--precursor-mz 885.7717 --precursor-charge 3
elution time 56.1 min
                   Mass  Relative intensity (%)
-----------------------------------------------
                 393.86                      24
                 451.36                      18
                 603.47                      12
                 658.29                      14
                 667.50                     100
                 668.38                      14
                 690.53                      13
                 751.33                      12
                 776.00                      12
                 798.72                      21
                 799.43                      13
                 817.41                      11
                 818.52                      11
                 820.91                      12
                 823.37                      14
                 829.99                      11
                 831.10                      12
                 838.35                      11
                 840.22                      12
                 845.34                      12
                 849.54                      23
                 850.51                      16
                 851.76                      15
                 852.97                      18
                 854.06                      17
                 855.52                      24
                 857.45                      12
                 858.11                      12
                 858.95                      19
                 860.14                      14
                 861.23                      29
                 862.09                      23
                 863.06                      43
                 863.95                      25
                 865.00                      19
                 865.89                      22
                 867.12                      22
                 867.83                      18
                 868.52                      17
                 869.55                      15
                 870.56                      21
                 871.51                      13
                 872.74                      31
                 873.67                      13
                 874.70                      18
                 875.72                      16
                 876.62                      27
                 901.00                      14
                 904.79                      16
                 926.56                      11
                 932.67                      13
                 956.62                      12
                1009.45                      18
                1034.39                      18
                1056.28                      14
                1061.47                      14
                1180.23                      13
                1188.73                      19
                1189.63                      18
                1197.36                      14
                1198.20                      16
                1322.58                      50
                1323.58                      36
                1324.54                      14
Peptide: TC[Carbamidomethyl]PYVSFRVPDYPGDDGSVLVRR - good
Mods: carbamidomethylation on C2
Molecular formula: C117H179N33O36S
Calculated monoisotopic mass: 2654.2911 Da
Matched intensity: 21%
Backbone bonds with an ion: 3 of 22
Species: Mus musculus
Labelled peaks: y(12)++ at 667.50, b(11) at 1322.58, b(11) M+1 at 1323.58, y(7)++ at 393.86, b(7) at 855.52, y(16)++ at 901.00, b(16)-H2O++ at 926.56

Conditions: The origin of the sample is Mus musculus. Recorded for this sample: material: pulmonary artery smooth muscle cells; treatment: hypoxia. Proteolysis was carried out with trypsin. Source instrument: Orbitrap Fusion ETD. Fragment tolerance: 0.5 m/z.